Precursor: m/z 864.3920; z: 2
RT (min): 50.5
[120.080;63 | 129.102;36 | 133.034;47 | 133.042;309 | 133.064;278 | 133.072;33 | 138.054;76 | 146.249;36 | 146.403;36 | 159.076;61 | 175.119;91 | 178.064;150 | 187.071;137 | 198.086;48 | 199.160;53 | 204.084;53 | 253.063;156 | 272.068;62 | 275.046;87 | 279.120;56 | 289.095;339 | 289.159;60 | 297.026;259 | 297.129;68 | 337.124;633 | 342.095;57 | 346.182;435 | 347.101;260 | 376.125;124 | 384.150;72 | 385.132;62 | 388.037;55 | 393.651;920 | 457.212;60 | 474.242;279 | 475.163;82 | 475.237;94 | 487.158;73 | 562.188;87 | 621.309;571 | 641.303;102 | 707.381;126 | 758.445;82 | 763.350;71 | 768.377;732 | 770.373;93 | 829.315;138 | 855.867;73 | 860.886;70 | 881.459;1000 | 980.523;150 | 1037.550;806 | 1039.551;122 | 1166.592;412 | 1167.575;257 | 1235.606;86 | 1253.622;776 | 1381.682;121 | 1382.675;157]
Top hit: GEC(cam)QSEGVLFFQGNR, confident, 99%
Backbone bonds with an ion: 13 of 14 | Order taken from the database: G1-E2
Labelled peaks: 120.08 immonium F | 133.04 immonium C(cam) | 159.08 a2+ | 175.12 y1+ | 187.07 b2+ | 289.10 int(C(cam)Q) | 289.16 y2+ | 346.18 y3+ | 347.10 b3+ | 376.13 int(C(cam)QS) | 457.21 y4-NH3+ | 474.24 y4+ | 475.16 b4+ | 562.19 b5+ | 621.31 y5+ | 768.38 y6+ | 829.32 b8-H2O+ | 881.46 y7+ | 980.52 y8+ | 1037.55 y9+ | 1166.59 y10+ | 1235.61 y11-H2O+ | 1253.62 y11+ | 1381.68 y12+ | 1382.68 y12+ isotope

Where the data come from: Sample species: Mus musculus. Proteins were cut into peptides with trypsin. Measured on Q Exactive.